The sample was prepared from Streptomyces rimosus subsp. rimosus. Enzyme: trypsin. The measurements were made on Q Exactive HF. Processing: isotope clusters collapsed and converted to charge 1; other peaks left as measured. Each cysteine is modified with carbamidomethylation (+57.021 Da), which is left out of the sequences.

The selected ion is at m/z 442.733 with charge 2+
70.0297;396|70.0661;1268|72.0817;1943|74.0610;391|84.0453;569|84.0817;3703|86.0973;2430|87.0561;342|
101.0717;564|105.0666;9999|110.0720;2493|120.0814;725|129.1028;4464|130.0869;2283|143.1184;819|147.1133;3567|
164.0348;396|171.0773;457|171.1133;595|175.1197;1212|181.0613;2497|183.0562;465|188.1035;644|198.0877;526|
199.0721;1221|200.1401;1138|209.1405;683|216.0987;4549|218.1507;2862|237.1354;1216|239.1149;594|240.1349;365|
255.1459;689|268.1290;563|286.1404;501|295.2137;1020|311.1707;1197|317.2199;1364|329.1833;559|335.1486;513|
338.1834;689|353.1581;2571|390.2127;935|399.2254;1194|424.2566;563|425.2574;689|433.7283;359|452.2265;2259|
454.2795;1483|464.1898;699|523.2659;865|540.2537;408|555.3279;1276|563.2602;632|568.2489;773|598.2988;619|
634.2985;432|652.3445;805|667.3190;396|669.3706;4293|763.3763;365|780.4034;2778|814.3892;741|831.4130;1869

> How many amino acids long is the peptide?
It has 8 residues.

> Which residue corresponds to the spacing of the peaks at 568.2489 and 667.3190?
It works out to 99.0701, which fits valine (V) (residue mass 99.0684).

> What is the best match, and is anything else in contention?
1. SQNTHVAK (0.99)

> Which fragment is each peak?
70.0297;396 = ?|70.0661;1268 = ?|72.0817;1943 = Imm-V|74.0610;391 = Imm-T|84.0453;569 = Imm-Q-NH3|84.0817;3703 = Imm-K-NH3|86.0973;2430 = ?|87.0561;342 = Imm-N|
101.0717;564 = Imm-Q|105.0666;9999 = ?|110.0720;2493 = Imm-H|120.0814;725 = ?|129.1028;4464 = y_1-H2O|130.0869;2283 = y_1-NH3|143.1184;819 = ?|147.1133;3567 = y_1|
164.0348;396 = ?|171.0773;457 = ?|171.1133;595 = ?|175.1197;1212 = ?|181.0613;2497 = ?|183.0562;465 = ?|188.1035;644 = a_2|198.0877;526 = b_2-H2O|
199.0721;1221 = b_2-NH3|200.1401;1138 = y_2-H2O|209.1405;683 = ?|216.0987;4549 = b_2|218.1507;2862 = y_2|237.1354;1216 = ?|239.1149;594 = ?|240.1349;365 = ?|
255.1459;689 = ?|268.1290;563 = ?|286.1404;501 = ?|295.2137;1020 = ?|311.1707;1197 = ?|317.2199;1364 = y_3|329.1833;559 = ?|335.1486;513 = int NTH-H2O|
338.1834;689 = int THV|353.1581;2571 = int NTH|390.2127;935 = y_7-H2O++|399.2254;1194 = ?|424.2566;563 = ?|425.2574;689 = ?|433.7283;359 = p-H2O++|452.2265;2259 = int NTHV|
454.2795;1483 = y_4|464.1898;699 = ?|523.2659;865 = ?|540.2537;408 = a_5|555.3279;1276 = y_5|563.2602;632 = ?|568.2489;773 = b_5|598.2988;619 = ?|
634.2985;432 = ?|652.3445;805 = y_6-NH3|667.3190;396 = b_6|669.3706;4293 = y_6|763.3763;365 = ?|780.4034;2778 = y_7-NH3|814.3892;741 = ?|831.4130;1869 = ?

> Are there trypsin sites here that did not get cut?
Zero.

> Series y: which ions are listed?
y1, y2, y3, y4, y5 and y6.

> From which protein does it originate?
ATP synthase subunit beta (atpD, A0ABY3YZ45), residues 419 to 426.

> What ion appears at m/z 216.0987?
It is b_2 at m/z 216.0987: the first 2 residues (SQ), charge 1+.